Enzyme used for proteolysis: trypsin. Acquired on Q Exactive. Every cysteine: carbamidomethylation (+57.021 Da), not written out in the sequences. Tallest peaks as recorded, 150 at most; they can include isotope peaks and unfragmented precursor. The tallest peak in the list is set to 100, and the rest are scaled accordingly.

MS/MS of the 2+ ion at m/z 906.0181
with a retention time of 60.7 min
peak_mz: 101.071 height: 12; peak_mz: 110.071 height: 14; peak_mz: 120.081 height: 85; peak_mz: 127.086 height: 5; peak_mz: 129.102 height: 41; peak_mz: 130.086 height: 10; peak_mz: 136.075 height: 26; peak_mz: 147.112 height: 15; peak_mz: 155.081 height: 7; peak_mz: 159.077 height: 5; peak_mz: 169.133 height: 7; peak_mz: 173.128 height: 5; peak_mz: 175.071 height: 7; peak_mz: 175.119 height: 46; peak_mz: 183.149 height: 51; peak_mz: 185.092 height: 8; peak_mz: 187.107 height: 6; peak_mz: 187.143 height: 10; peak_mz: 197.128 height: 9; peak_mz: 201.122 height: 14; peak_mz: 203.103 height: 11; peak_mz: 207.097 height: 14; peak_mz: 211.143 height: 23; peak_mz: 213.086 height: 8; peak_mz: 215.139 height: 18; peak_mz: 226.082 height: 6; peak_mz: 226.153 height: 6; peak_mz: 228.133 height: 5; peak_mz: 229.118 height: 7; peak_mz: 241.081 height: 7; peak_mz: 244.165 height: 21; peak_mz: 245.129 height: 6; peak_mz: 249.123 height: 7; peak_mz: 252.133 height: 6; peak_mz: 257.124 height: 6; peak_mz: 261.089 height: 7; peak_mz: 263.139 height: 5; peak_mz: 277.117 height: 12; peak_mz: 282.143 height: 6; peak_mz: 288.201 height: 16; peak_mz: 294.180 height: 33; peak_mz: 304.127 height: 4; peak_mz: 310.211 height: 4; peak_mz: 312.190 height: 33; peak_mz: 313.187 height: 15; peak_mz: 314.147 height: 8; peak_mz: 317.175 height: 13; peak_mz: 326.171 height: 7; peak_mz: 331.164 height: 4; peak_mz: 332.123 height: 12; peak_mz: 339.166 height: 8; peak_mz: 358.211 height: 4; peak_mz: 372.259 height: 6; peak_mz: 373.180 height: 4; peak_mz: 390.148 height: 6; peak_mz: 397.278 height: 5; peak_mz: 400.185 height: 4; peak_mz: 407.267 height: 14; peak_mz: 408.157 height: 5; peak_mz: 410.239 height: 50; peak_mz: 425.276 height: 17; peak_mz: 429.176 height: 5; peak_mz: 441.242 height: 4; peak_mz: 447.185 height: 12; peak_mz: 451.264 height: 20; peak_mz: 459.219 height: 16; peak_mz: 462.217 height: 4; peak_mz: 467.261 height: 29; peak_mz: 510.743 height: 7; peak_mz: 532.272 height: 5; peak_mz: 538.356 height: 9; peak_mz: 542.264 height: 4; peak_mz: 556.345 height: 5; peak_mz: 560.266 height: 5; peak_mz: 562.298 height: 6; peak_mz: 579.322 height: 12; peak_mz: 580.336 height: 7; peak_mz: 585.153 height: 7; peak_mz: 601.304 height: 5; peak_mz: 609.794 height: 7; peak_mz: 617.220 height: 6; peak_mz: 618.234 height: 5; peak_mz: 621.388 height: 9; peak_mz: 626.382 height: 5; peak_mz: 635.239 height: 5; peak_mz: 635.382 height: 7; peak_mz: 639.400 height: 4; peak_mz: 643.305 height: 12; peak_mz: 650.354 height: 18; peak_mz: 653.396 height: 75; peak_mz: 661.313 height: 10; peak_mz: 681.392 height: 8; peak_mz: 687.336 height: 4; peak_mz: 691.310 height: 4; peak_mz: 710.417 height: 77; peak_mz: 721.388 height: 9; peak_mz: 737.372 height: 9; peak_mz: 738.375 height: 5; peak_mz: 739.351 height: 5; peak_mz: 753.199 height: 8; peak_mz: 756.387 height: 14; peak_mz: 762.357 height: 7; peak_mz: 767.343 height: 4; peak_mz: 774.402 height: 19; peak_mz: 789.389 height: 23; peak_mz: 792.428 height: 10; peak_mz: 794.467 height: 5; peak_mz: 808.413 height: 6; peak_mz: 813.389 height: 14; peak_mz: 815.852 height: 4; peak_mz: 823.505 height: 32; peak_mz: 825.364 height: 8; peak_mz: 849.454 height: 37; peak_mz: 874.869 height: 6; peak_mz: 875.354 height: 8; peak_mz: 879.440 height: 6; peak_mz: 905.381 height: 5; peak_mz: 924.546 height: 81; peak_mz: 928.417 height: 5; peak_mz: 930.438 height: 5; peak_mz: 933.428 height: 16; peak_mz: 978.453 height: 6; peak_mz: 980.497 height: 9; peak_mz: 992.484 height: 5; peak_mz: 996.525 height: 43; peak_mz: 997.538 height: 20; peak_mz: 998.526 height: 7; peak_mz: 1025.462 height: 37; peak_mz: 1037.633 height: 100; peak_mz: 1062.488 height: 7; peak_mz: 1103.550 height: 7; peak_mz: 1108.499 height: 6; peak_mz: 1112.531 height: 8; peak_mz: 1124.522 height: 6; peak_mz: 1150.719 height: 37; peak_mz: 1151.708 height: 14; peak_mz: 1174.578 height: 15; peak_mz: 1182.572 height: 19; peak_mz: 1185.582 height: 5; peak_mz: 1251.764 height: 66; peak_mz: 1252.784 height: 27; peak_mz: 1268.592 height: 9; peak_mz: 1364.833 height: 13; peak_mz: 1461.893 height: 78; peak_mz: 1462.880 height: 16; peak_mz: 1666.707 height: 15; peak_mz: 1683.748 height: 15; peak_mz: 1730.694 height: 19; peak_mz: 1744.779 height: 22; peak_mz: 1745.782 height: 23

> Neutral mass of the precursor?
The value is 1810.022 Da, the product of (m/z − 1.00728) and 2.

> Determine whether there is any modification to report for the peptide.
Yes. Present: deamidation on N1.

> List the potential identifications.
N[Deamidated]SFPITIITLGPPSKPK
Confidence in the match: 0.98
Next best: -

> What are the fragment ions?
120.081	imm F
129.102	y1-H2O
130.086	y1-NH3
147.112	y1
175.071	a2
226.153	y2-H2O
244.165	y2
252.133	int GPP
282.143	int PPS
294.180	int PIT-H2O
312.190	int PIT
313.187	int PSK
332.123	b3-H2O
339.166	int GPPS
358.211	int FPI
372.259	y3
410.239	int PPSK
425.276	int PITI
429.176	b4-H2O
447.185	b4
532.272	a5
538.356	int PITII
542.264	b5-H2O
556.345	y5
560.266	b5
626.382	y12++
635.382	y6-H2O
643.305	b6-H2O
653.396	y6
661.313	b6
710.417	y7
756.387	b7-H2O
774.402	b7
823.505	y8
924.546	y9
1037.633	y10
1150.719	y11
1251.764	y12
1364.833	y13
1461.893	y14

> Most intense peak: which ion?
Ion: y10. m/z: 1037.633. Corresponds to the last 10 residues (ITLGPPSKPK), charge 1+.

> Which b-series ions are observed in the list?
b4, b5, b6 and b7.

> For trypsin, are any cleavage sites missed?
There are none.

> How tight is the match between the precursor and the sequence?
A theoretical m/z of 906.0193 puts the error at -1.3 ppm.